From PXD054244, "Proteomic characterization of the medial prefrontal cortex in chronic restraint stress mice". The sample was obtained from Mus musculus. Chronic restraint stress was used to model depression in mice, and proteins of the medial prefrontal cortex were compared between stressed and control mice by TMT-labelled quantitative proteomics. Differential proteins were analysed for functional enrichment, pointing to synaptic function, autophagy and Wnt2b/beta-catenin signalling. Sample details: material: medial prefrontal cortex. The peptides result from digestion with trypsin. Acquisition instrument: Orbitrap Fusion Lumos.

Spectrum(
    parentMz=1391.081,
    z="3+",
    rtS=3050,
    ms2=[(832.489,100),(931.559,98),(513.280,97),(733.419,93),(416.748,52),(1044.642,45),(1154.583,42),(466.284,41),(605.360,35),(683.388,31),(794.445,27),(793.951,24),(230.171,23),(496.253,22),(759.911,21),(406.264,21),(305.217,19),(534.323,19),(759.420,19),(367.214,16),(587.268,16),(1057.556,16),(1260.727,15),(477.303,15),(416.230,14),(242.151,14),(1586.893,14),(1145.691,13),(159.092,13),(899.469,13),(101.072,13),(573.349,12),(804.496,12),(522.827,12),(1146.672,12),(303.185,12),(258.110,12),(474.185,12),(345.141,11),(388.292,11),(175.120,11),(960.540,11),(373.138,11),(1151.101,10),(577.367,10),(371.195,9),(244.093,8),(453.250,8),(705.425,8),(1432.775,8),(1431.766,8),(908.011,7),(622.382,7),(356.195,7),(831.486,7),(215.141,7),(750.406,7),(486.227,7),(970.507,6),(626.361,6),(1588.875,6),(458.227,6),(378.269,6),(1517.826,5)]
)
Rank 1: [TMTpro]-TAGAQVVLTDQELQLWPSDLDK[TMTpro]PSASEGLPPGSR (0.99)
PTMs: a TMTpro tag on the N-terminus and a TMTpro tag on K22; Molecular formula: C171[13C]14H298N44[15N]4O60; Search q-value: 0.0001; From protein: 2',3'-cyclic-nucleotide 3'-phosphodiesterase (Cnp, P16330); Residues: 294-327; Neutral mass: 4170.221 Da; Order taken from the database: Q11-E12, L13-W16, P17-D19, L20-D21, P23-S24, S26-E27, P31-S33
Fragment annotation:
101.072  immonium Q
159.092  immonium W
175.120  y1
215.141  int LT
242.151  int LQ
244.093  int DQ
258.110  int QE
305.217  intact tag
345.141  int TDQ
356.195  int GAQV
371.195  int QEL
373.138  int DQE
378.269  a1
406.264  b1
416.230  y4
458.227  int LTDQ
474.185  int TDQE
477.303  b2
496.253  y5-NH3
513.280  y5
534.323  b3
577.367  a4
605.360  b4
626.361  y6
683.388  y7
705.425  a5
733.419  b5
793.951  y13(2+)
804.496  a6
832.489  b6
899.469  y9
908.011  y15(2+)
931.559  b7
960.540  int PSDLDK[TMTpro]
970.507  y10
1044.642  b8
1057.556  y18(2+)
1145.691  b9
1154.583  y12
1260.727  b10
1517.826  b12
1586.893  y13